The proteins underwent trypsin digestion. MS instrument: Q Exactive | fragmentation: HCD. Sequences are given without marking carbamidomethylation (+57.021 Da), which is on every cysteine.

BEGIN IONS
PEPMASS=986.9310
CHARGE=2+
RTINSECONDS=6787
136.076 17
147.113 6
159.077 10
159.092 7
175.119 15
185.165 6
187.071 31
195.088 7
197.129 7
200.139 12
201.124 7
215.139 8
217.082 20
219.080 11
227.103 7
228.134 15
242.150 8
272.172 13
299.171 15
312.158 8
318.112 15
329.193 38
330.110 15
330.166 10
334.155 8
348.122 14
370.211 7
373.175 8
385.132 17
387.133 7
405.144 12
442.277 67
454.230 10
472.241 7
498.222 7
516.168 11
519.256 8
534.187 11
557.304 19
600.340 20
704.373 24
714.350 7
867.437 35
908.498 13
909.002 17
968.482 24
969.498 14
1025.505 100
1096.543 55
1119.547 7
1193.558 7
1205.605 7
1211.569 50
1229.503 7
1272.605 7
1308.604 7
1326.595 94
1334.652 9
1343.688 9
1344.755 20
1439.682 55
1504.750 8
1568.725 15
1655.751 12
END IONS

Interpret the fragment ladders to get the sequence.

The precursor appears at m/z 986.9310 with charge 2+; its neutral mass is 1971.847 Da.

In the y series, reading runs from the C-terminus and begins at water plus a proton (19.018):
y1 175.119: +156.101 = R
y2 272.172: +97.053 = P
y3 329.193: +57.021 = G
y4 442.277: +113.084 = L/I
y5 557.304: +115.027 = D
y6 704.373: +147.069 = F
y7 867.437: +163.064 = Y
y8 968.482: +101.045 = T
y9 1025.505: +57.023 = G
y10 1096.543: +71.038 = A
y11 1211.569: +115.026 = D
y12 1326.595: +115.026 = D
y13 1439.682: +113.087 = L/I
y14 1568.725: +129.043 = E
y15 1655.751: +87.026 = S
Mass difference, last y ion to MH+: 317.10 = possibly M + W (order not shown)

b ions in order from the N-terminus, measured from a proton (1.007):
b ion 187.071: +186.064 = possibly W, or A + D, or E + G (order not shown)
b ion 318.112: +131.041 = M
b ion 405.144: +87.032 = S
b ion 534.187: +129.043 = E

Together the steps give <gap 186.064>MSELDDAGTYFDLGPR, with each open stretch written as its mass. Mass does not tell L from I, so L stands for either.

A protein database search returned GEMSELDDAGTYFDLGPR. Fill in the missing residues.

The gap of 186.064 is GE, calculated 186.064.
Whole peptide: calculated 1971.852 Da, measured 1971.847.

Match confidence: 0.99
Matched peaks: 136.076 (immonium Y); 159.077 (a2); 175.119 (y1); 187.071 (b2); 217.082 (int SE); 219.080 (int MS); 272.172 (y2); 312.158 (int SEL-H2O); 318.112 (b3); 329.193 (y3); 330.110 (int EMS-H2O); 330.166 (int SEL); 348.122 (int EMS); 387.133 (b4-H2O); 405.144 (b4); 442.277 (y4); 534.187 (b5); 557.304 (y5); 704.373 (y6); 867.437 (y7); 968.482 (y8); 1025.505 (y9); 1096.543 (y10); 1193.558 (y11-H2O); 1211.569 (y11); 1326.595 (y12); 1439.682 (y13); 1568.725 (y14); 1655.751 (y15)